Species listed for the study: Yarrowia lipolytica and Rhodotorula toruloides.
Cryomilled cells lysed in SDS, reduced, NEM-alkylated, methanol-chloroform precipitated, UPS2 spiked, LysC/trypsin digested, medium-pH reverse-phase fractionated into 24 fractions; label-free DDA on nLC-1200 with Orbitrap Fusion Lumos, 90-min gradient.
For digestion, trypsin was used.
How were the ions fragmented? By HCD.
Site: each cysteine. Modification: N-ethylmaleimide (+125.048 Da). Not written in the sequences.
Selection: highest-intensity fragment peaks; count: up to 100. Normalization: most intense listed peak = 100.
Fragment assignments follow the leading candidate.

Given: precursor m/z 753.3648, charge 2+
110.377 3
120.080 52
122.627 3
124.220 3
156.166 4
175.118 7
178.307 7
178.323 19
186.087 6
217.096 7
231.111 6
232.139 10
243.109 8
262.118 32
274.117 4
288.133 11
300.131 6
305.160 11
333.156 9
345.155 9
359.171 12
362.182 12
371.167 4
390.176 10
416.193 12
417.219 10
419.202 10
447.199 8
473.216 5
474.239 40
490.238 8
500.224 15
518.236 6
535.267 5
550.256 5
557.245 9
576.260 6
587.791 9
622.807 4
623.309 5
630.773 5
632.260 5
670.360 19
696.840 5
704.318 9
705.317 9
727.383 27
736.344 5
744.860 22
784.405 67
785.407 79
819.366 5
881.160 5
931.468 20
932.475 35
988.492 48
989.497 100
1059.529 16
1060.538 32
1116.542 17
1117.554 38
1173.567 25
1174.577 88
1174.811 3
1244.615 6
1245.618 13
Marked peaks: 120.08 -> F immonium, 175.12 -> y1, 186.09 -> GQ internal, 232.14 -> y2, 243.11 -> GGQ internal, 262.12 -> b3, 300.13 -> GGQG internal, 305.16 -> a4, 333.16 -> b4, 359.17 -> FGGP internal, 362.18 -> a5, 390.18 -> b5, 417.22 -> y4, 419.20 -> a6, 447.20 -> b6, 474.24 -> y5, 490.24 -> a7, 500.22 -> b7-H2O, 518.24 -> b7, 557.25 -> b8-H2O, 622.81 -> y15²⁺, 623.31 -> y15²⁺ isotope, 670.36 -> y7, 704.32 -> b9-H2O, 727.38 -> y8, 744.86 -> parent-NH3²⁺, 784.41 -> y9, 931.47 -> y10, 988.49 -> y11, 1059.53 -> y12, 1116.54 -> y13, 1173.57 -> y14, 1244.62 -> y15
Likeliest peptide: GGFAGGAGFGGPVGGQGR, 0.99
Modifications: none; Elemental formula: C65H96N22O20; Theoretical neutral mass: 1504.7171 Da; Intensity explained: 51%; Bond coverage: 13 of 17; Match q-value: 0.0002; Measured neutral mass: 1504.715 Da